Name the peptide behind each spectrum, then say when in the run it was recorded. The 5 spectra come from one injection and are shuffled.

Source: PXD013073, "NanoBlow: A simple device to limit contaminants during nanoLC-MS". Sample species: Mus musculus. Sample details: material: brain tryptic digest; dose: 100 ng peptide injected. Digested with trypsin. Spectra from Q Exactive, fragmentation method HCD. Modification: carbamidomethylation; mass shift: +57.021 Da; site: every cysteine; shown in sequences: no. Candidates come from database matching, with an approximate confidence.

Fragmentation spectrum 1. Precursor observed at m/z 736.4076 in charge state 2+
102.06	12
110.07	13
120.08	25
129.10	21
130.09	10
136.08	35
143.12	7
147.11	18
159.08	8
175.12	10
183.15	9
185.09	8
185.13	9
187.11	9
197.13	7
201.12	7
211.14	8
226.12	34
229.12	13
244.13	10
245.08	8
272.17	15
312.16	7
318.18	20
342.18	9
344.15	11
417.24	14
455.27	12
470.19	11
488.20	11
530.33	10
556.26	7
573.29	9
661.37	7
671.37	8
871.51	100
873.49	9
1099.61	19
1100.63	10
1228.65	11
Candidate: GSVEDIPIMLVGNK
How sure: 90%
Annotation:
871.51 y8
226.12 b3-H2O
129.10 y1-H2O
318.18 y3
1099.61 y10
147.11 y1
417.24 y4
229.12 int. VE
455.27 int. IPIM
102.06 E immonium
470.19 b5-H2O
1228.65 y11
344.15 int. VED
488.20 b5
530.33 y5
244.13 b3
130.09 y1-NH3
187.11 int. SV
183.15 int. IP-CO
342.18 int. PIM
245.08 int. ED
211.14 int. IP
201.12 int. VE-CO
661.37 y6
Retention time: 82.1 min

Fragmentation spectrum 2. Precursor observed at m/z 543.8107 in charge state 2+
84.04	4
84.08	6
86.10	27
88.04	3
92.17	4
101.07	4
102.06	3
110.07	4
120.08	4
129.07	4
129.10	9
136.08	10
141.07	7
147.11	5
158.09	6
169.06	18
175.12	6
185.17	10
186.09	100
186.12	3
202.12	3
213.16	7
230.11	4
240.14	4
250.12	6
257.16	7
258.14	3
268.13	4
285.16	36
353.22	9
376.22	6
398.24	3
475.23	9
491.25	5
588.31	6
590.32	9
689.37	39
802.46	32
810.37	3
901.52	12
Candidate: ANVIVVDTQK
How sure: 99%
Annotation:
186.09 b2
285.16 b3
86.10 L/I immonium
169.06 b2-NH3
185.17 int. VI-CO
129.10 y1-H2O
590.32 y5
213.16 int. VI
257.16 a3
376.22 y3
84.08 K-NH3 immonium
158.09 a2
491.25 y4
147.11 y1
230.11 int. TQ
268.13 b3-NH3
84.04 Q-NH3 immonium
101.07 Q immonium
258.14 y2-NH3
398.24 b4
88.04 D immonium
202.12 int. TQ-CO
Retention time: 36.9 min

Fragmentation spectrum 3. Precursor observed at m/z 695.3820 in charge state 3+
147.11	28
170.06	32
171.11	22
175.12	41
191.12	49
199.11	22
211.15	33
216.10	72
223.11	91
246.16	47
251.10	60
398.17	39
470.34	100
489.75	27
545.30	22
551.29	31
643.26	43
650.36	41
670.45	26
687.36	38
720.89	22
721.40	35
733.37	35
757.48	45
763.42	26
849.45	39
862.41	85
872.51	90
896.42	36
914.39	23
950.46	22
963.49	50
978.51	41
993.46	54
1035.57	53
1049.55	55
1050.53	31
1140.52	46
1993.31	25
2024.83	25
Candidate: SQVVHVAQEAYDSSLPLIK
How sure: 99%
Annotation:
470.34 y4
872.51 y8
216.10 b2
1049.55 b10
1035.57 y9
757.48 y7
978.51 b9
650.36 b6
849.45 b8
721.40 b7
211.15 int. LP
551.29 b5
147.11 y1
489.75 b9++
670.45 y6
545.30 y10-NH3++
171.11 int. VA
Retention time: 72.5 min

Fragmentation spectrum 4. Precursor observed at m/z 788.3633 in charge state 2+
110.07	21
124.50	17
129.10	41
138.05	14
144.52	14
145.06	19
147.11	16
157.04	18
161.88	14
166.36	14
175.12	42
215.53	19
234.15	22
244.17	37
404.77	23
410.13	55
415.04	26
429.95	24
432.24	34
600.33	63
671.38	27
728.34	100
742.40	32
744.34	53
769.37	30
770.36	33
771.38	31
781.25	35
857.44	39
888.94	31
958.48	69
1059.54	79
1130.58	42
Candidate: EGDGSATTDAAPATSPK
How sure: 99%
Annotation:
1059.54 y11
958.48 y10
600.33 y6
1130.58 y12
129.10 y1-H2O
857.44 y9
244.17 y2
432.24 y4
742.40 y8
671.38 y7
147.11 y1
Retention time: 21.3 min

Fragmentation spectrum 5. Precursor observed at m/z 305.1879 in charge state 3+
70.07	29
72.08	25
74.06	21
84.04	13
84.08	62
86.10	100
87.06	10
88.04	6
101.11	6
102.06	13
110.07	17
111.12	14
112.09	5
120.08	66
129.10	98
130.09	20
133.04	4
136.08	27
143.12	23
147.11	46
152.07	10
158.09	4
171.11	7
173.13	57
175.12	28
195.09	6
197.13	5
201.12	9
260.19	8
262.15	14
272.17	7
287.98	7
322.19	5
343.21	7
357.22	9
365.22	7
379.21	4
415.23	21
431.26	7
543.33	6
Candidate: SLGLKPGNK
How sure: 99%
Annotation:
86.10 L/I immonium
129.10 y1-H2O
84.08 K-NH3 immonium
173.13 a2
147.11 y1
70.07 P immonium
74.06 y1++
415.23 y4
130.09 y1-NH3
87.06 N immonium
201.12 b2
357.22 y7++
272.17 y5++
101.11 K immonium
543.33 y5
Retention time: 18.6 min